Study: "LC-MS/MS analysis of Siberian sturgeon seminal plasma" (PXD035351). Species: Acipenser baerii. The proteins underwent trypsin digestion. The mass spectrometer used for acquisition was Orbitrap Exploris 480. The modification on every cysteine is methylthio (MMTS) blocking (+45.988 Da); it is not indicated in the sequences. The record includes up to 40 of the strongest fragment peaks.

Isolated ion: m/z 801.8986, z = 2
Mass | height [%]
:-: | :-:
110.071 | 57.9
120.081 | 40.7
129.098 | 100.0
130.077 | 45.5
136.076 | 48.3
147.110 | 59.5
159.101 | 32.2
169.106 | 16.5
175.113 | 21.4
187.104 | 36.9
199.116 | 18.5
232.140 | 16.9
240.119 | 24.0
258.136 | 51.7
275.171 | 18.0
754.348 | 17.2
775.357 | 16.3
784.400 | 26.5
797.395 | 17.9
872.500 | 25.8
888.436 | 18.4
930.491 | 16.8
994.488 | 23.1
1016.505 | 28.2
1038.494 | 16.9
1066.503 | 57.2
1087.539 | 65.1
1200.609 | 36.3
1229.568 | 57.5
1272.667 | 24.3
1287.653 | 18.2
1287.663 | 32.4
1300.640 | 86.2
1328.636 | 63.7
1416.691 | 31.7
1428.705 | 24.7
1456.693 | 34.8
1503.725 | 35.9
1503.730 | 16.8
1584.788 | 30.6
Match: VSESLAQLSEYVQK + a sodium ion in place of a proton (+21.982 Da) (site open)
Confidence: highly likely
From protein: Apolipoprotein A-I-like (APOA1, A0AAD8CEY7)
Protein positions: 69-82
Peak labels: 136.076: immonium Y | 147.110: y1 | 187.104: b2 | 275.171: y2 | 775.357: y6 | 888.436: y7 | 1016.505: y8 | 1066.503: b10 | 1087.539: y9 | 1200.609: y10 | 1229.568: b11 | 1287.653: y11 | 1300.640: a12 | 1328.636: b12 | 1416.691: y12 | 1428.705: a13 | 1456.693: b13 | 1503.730: y13